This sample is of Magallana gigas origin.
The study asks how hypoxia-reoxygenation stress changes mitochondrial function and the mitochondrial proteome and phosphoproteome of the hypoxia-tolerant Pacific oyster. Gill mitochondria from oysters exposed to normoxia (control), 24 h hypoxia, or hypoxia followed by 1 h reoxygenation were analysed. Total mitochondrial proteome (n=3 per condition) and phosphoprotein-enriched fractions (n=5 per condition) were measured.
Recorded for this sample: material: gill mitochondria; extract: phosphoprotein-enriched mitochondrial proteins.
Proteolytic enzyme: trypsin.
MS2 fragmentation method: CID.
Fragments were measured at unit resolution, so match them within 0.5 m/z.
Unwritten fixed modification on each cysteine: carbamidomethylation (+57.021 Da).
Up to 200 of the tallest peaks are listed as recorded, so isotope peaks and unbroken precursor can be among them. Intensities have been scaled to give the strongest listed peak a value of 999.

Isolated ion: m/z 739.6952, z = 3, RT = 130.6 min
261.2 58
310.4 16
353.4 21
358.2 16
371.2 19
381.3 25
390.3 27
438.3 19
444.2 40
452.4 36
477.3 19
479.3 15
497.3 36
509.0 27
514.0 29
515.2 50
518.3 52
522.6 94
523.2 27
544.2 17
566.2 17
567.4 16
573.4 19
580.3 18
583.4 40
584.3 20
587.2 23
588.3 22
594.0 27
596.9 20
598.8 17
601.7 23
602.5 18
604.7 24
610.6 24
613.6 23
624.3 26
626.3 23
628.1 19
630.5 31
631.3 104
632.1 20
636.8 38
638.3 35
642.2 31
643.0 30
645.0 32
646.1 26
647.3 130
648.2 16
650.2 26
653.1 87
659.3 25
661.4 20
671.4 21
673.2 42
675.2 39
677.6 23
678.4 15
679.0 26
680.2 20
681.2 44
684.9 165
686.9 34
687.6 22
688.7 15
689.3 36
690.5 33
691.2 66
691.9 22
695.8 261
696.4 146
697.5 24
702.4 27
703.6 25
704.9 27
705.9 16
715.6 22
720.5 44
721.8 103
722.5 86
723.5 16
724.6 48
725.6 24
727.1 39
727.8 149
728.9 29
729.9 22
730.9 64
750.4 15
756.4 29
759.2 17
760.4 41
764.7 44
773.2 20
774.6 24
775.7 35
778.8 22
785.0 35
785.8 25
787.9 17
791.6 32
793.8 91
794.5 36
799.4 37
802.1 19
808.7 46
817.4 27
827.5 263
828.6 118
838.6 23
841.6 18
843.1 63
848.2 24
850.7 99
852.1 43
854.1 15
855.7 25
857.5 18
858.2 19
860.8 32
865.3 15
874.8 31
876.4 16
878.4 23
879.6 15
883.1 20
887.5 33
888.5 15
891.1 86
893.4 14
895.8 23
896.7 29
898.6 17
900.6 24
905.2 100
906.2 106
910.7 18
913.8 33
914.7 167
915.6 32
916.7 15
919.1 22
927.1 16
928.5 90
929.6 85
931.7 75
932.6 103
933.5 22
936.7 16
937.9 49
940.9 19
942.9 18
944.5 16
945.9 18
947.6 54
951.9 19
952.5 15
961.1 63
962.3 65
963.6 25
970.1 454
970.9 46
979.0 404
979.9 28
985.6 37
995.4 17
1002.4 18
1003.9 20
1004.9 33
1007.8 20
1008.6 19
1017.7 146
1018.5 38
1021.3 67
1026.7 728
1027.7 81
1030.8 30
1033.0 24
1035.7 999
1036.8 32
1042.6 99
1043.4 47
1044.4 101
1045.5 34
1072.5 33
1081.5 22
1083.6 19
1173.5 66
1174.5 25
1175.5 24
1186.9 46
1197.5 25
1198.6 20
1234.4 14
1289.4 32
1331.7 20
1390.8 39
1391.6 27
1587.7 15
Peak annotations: y2 261.2; y3 390.3; y4 518.3; y5 631.3; y7 827.5; y8 928.5; y9 1042.6; b5 444.2; b6 515.2; b8 689.3; b9 760.4; b10 817.4; b12 1044.4; b12^2 522.6; b15^2 695.8; b17^2 793.8; b18^2 850.7; b19^2 914.7; b20^2 979.0; b21^2 1035.7; b20-H2O^2 970.1; b21-H2O^2 1026.7; y7+i 828.6; b12+i 1045.5
Best hit: ASPSTASSAGNIMNTPVLQELE
Match confidence: near certain, 99%
Mods: none
Elemental formula: C92H153N25O36S
Monoisotopic mass: 2216.0631 Da
Explained intensity: 42%
Cleavages seen: 14 of 21
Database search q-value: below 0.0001
Order not fixed by the main ion series: A1-T5, N11-I12, P16-V17